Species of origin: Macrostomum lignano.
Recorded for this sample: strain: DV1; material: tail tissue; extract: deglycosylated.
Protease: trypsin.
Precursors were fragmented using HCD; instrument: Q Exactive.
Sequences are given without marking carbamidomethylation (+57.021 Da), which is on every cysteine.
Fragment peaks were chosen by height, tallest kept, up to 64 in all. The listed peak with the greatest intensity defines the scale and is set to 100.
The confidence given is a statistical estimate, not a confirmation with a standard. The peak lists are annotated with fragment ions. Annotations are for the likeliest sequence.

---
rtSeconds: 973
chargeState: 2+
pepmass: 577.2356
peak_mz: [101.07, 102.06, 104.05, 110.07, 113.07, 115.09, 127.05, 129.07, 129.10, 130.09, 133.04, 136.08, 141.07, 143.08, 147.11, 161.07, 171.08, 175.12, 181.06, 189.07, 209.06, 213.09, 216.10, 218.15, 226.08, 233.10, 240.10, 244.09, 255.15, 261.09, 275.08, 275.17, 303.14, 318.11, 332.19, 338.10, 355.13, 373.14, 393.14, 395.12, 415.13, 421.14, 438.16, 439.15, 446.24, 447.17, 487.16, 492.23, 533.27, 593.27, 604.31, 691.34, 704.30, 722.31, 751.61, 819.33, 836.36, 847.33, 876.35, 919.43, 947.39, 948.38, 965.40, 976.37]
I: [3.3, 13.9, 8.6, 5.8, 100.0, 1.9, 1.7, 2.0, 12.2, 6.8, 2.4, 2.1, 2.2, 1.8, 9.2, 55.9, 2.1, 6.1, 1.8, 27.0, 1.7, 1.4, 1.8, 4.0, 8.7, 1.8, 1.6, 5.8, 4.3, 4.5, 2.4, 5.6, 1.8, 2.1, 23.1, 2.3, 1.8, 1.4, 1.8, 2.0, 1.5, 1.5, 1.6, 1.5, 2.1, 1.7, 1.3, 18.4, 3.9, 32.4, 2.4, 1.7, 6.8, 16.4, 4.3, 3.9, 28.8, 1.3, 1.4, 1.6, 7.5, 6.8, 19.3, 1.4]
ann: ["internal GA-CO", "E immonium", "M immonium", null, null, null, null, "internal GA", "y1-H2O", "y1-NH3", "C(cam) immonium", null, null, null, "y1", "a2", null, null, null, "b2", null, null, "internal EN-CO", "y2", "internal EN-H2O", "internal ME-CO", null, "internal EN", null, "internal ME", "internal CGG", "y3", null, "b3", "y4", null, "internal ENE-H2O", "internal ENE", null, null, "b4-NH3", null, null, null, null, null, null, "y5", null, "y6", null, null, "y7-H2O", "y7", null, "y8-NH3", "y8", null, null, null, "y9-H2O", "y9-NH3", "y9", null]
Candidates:
#1 GMENETCGGAK, 0.99
Modified residues: only the fixed ones; Formula: C43H72N14O19S2; Monoisotopic mass: 1152.4540 Da; Error: +2.3 ppm; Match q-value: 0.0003; Residues the ladder does not order: G1-M2